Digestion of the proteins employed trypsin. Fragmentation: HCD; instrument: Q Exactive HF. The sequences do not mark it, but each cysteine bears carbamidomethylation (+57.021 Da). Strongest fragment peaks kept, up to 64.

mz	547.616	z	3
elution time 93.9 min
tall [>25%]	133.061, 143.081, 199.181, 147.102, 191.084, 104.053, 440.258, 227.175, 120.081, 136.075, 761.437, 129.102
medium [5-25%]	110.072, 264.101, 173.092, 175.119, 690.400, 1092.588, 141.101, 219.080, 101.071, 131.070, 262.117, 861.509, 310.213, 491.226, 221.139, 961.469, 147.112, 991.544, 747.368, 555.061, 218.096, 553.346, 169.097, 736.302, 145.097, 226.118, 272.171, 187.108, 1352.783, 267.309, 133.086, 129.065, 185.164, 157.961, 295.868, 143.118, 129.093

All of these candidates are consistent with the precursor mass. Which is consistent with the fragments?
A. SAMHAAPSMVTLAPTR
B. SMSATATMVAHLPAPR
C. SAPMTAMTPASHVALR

The answer is B, SMSATATMVAHLPAPR. b and y ions with a match: 1 for A, 9 for B and 1 for C.

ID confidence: confident
Explained peaks: 104.053 is Imm-M, 110.072 is Imm-H, 175.119 is y1, 191.084 is a2, 219.080 is b2, 272.171 is y2, 440.258 is y4, 553.346 is y5, 690.400 is y6, 761.437 is y7, 991.544 is y9, 1092.588 is y10